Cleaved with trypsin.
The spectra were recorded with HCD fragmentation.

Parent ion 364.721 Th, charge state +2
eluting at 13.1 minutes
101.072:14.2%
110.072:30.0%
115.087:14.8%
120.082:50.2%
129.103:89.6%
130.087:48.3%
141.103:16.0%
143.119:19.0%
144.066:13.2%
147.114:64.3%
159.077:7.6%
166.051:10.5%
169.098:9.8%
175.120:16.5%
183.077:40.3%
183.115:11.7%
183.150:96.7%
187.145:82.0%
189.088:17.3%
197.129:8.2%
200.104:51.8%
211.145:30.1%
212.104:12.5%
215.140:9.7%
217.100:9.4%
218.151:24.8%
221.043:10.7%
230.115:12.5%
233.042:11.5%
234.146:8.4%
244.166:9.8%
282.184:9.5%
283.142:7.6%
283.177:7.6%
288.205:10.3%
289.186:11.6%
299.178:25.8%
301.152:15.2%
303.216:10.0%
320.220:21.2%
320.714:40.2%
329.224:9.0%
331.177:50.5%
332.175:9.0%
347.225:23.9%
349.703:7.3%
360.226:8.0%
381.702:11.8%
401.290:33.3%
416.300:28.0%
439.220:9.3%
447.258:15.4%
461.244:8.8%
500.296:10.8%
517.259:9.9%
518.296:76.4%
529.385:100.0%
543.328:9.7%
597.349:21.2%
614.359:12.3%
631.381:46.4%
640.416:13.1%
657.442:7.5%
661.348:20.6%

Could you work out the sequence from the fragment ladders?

The neutral mass of the precursor (m/z 364.721, 2+) is 727.427 Da.

From a start of water plus a proton (19.018), the y ions read from the C-terminal end:
y1 147.114: +128.096 = K
y2 218.151: +71.037 = A
y3 289.186: +71.035 = A
y4 360.226: +71.040 = A
y5 447.258: +87.032 = S
y6 518.296: +71.038 = A
y7 631.381: +113.085 = L/I
Remainder from the last y ion to MH+: 97.05 = P

b fragments, read from the N-terminus, starting with one proton (1.007):
b2 211.145: +210.138 = maybe L/I + P; order not shown
b3 282.184: +71.039 = A

Match = PLASAAAK, mass (calc.) = 727.423 Da. These steps cannot tell L from I.

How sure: firm, 99%
Marked peaks: 147.114 is y1+, 218.151 is y2+, 289.186 is y3+, 360.226 is y4+, 447.258 is y5+, 518.296 is y6+, 631.381 is y7+, 211.145 is b2+, 282.184 is b3+, 129.103 is y1-H2O+, 130.087 is y1-NH3+, 614.359 is y7-NH3+, 183.150 is a2+, 212.104 is int ASA-H2O, 230.115 is int ASA, 301.152 is int ASAA